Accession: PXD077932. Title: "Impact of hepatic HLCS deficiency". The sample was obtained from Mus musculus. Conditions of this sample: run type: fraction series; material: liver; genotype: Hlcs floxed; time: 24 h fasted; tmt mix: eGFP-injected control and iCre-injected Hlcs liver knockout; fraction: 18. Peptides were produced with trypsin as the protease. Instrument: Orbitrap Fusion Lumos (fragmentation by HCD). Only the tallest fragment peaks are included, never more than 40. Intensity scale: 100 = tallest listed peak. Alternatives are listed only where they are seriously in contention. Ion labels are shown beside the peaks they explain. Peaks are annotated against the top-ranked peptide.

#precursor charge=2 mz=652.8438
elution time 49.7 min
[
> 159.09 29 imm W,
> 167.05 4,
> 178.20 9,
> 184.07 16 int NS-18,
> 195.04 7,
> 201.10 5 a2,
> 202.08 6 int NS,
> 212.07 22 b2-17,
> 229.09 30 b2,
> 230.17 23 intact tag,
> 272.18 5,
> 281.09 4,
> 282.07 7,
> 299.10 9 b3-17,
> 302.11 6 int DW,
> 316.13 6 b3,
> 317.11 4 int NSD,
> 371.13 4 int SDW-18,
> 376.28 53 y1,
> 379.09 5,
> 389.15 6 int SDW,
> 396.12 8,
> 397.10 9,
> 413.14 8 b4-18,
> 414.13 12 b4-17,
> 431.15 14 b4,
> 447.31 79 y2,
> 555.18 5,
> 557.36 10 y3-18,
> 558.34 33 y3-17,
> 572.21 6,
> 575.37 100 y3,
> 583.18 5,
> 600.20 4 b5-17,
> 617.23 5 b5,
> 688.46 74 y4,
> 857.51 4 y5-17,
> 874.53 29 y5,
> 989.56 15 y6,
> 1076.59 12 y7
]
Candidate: NNSDWLQAK(tmt)
Posterior probability: 99%
Modified residues: a TMT 6/10/11-plex tag on K9 | Monoisotopic mass: 1303.6724 Da | Precursor mass error: +0.5 ppm | Bonds covered: 7 of 8 | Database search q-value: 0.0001 | From protein: NAD-capped RNA hydrolase NUDT12 (Nudt12, Q9DCN1) | Protein positions: 134-142 | Organism: Mus musculus | Neutral mass: 1303.673 Da | Order taken from the database: none